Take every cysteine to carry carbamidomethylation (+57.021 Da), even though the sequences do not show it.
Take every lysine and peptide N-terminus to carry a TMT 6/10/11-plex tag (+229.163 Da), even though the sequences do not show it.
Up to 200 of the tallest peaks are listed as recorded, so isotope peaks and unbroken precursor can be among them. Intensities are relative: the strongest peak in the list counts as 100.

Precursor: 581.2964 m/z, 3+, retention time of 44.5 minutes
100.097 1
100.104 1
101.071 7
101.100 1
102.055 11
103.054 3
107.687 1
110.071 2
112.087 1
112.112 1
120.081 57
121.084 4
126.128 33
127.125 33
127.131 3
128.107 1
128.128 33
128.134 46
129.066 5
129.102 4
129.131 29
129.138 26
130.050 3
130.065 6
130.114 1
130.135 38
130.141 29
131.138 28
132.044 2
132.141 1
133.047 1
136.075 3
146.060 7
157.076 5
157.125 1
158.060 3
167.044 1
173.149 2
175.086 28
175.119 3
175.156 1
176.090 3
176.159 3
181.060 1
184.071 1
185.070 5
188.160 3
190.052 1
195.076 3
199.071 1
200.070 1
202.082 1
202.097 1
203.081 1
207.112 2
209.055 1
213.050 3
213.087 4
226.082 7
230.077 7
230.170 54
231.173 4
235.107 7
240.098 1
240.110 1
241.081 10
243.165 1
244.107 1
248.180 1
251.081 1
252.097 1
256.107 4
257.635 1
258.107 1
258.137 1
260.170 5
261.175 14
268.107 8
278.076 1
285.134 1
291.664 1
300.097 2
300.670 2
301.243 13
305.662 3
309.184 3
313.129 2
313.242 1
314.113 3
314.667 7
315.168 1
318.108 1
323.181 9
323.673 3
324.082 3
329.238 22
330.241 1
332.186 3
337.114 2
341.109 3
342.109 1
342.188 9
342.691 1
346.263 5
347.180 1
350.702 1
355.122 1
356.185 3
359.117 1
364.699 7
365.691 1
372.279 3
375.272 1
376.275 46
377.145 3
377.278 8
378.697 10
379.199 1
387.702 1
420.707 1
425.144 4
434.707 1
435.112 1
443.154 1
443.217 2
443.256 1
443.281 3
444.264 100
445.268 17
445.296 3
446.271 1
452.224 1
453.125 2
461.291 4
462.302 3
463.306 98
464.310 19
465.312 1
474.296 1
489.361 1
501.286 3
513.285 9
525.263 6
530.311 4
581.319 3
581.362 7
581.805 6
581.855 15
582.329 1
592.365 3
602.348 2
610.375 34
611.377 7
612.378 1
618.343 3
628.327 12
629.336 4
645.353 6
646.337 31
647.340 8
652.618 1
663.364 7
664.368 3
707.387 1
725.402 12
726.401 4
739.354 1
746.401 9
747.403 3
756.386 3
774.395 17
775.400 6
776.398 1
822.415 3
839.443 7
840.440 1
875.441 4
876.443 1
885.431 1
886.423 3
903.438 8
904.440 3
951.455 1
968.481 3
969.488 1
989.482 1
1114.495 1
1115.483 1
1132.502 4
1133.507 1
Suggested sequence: VDW[Oxidation]QENDFSK
Certainty: 90%
Modifications: oxidation on W3; Formula: C72[13C]8H118N16[15N]2O25; Calculated monoisotopic mass: 1740.8725 Da; Share of listed intensity explained: 73%; Source protein: Acetyl-CoA carboxylase 1 (Acaca, Q5SWU9); Organism: Mus musculus
Marked peaks:
376.28,y1
463.31,y2
610.38,y3
725.40,y4
839.44,y5
968.48,y6
329.24,b1
444.26,b2
646.34,b3
774.40,b4
903.44,b5
1132.50,b7
445.30,y2-H2O
592.37,y3-H2O
707.39,y4-H2O
822.42,y5-NH3
951.46,y6-NH3
628.33,b3-H2O
756.39,b4-H2O
885.43,b5-H2O
1114.50,b7-H2O
1115.48,b7-NH3
301.24,a1
618.34,a3
746.40,a4
875.44,a5
202.08,int(ND-CO)
207.11,int(FS-CO)
230.08,int(ND)
235.11,int(FS)
240.10,int(QE-H2O)
258.11,int(QE)
318.11,int(DW[Oxidation])
341.11,int(END-H2O)
359.12,int(END)
377.15,int(NDF)
101.07,imm Q
102.06,imm E
120.08,imm F
230.17,tag ion
126.13,reporter ion
127.13,reporter ion
127.13,reporter ion
128.13,reporter ion
128.13,reporter ion
129.13,reporter ion
129.14,reporter ion
130.14,reporter ion
130.14,reporter ion
131.14,reporter ion
121.08,imm F isotope
132.14,reporter ion isotope
231.17,tag ion isotope
330.24,b1 isotope
342.11,int(END-H2O) isotope
377.28,y1 isotope
445.27,b2 isotope
446.27,b2 2nd isotope
464.31,y2 isotope
465.31,y2 2nd isotope
611.38,y3 isotope
612.38,y3 2nd isotope
629.34,b3-H2O isotope
647.34,b3 isotope
726.40,y4 isotope
747.40,a4 isotope
775.40,b4 isotope
776.40,b4 2nd isotope
840.44,y5 isotope
876.44,a5 isotope
904.44,b5 isotope
969.49,y6 isotope
1133.51,b7 isotope

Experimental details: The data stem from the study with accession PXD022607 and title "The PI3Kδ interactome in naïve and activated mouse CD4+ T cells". Taxon: Mus musculus. Proteolytic enzyme: trypsin. The instrument was Q Exactive Plus, and the fragmentation method was HCD.